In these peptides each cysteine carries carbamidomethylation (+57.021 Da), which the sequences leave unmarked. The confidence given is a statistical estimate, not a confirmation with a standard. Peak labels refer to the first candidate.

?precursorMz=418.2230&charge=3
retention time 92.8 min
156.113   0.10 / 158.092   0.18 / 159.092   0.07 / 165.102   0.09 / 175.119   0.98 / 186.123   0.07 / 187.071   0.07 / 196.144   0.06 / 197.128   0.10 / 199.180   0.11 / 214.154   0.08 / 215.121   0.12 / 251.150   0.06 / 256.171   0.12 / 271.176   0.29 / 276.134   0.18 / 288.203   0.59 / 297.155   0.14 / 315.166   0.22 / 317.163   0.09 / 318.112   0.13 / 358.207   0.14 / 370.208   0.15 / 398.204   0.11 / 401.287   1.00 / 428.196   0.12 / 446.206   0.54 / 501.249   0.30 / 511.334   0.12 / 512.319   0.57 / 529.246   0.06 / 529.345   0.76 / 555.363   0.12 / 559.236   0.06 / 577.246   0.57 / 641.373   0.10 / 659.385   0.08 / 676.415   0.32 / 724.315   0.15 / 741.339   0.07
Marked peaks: 175.119 = y1 | 288.203 = y2 | 401.287 = y3 | 529.345 = y4 | 676.415 = y5 | 186.123 = b2 | 315.166 = b3 | 446.206 = b4 | 577.246 = b5 | 724.315 = b6 | 158.092 = y1-NH3 | 271.176 = y2-NH3 | 511.334 = y4-H2O | 512.319 = y4-NH3 | 659.385 = y5-NH3 | 297.155 = b3-H2O | 428.196 = b4-H2O | 559.236 = b5-H2O | 187.071 = int GE | 276.134 = int FQ | 318.112 = int GEM
Peptide call: KGEMMFQILR (0.99)
Molecular formula: C55H93N15O14S2
Precursor mass error: +0.3 ppm
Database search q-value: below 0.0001
Protein's organism: Ruegeria pomeroyi
Order not shown by the fragments: K1-G2

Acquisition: Species in the dataset: Alteromonas macleodii and Ruegeria pomeroyi DSS-3. The sample: strain: DSS-3; material: cells; medium: glucose + acetate. The proteins were cleaved with trypsin. Data acquired on Orbitrap Fusion.